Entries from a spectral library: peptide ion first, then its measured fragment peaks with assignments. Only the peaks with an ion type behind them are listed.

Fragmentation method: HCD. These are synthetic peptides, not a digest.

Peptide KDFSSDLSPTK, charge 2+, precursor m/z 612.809
129.102: 52 [y1-18]
130.086: 2 [y1-17]
147.113: 9 [y1]
171.113: 1 [internal PT-28]
199.108: 2 [internal PT]
226.118: 9 [b2-18]
227.102: 4 [b2-17]
235.108: 1 [internal FS]
244.129: 13 [b2]
248.160: 5 [y2]
327.201: 4 [y3-18]
345.213: 30 [y3]
373.186: 2 [b3-18]
374.171: 1 [b3-17]
391.198: 8 [b3]
432.245: 10 [y4]
460.219: 2 [b4-18]
478.231: 3 [b4]
539.754: 1 [b10^2]
545.329: 28 [y5]
565.262: 2 [b5]
603.804: 47 [prec-18^2]
604.297: 100 [prec-17^2]
660.356: 6 [y6]
662.278: 2 [b6-18]
663.261: 2 [b6-17]
680.288: 23 [b6]
747.390: 10 [y7]
775.364: 1 [b7-18]
793.369: 5 [b7]
834.421: 17 [y8]
862.393: 3 [b8-18]
863.384: 2 [b8-17]
880.405: 19 [b8]
963.480: 1 [y9-18]
981.488: 37 [y9]
1060.490: 2 [b10-18]
1078.501: 11 [b10]
1096.515: 68 [y10]
Confidence in the match: 99%

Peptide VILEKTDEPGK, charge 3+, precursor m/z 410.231
129.102: 10 [y1-18]
147.113: 2 [y1]
185.165: 49 [a2]
199.180: 3 [internal IL-28]
204.134: 2 [y2]
213.160: 14 [b2]
215.139: 8 [internal LE-28]
227.175: 2 [internal IL]
240.134: 2 [internal EK-18]
243.134: 7 [internal LE]
258.144: 1 [internal EK]
301.187: 15 [y3]
379.190: 2 [y7-17^2]
387.703: 13 [y7^2]
412.219: 3 [y4-18]
430.229: 4 [y4]
443.219: 8 [y8-18^2]
452.224: 10 [y8^2]
472.276: 1 [internal LEKT]
474.219: 2 [internal EKTD]
499.761: 5 [y9-18^2]
508.766: 100 [y9^2]
545.256: 3 [y5]
556.304: 1 [y10-18^2]
565.308: 30 [y10^2]
628.294: 1 [y6-18]
646.304: 13 [y6]
756.388: 1 [y7-18]
774.399: 15 [y7]
885.428: 1 [y8-18]
903.442: 7 [y8]
Confidence in the match: 99%

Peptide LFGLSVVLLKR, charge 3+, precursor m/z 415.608
120.081: 14 [immonium F]
171.112: 4 [internal GL]
175.119: 3 [y1]
201.122: 3 [internal LS]
233.165: 38 [a2]
261.160: 12 [b2]
303.212: 3 [y2]
318.180: 3 [b3]
377.912: 5 [y10^3]
407.778: 13 [y7^2]
464.320: 5 [y8^2]
492.832: 100 [y9^2]
529.379: 5 [y4]
566.366: 50 [y10^2]
628.450: 12 [y5]
727.508: 3 [y6]
814.554: 8 [y7]
Confidence in the match: 99%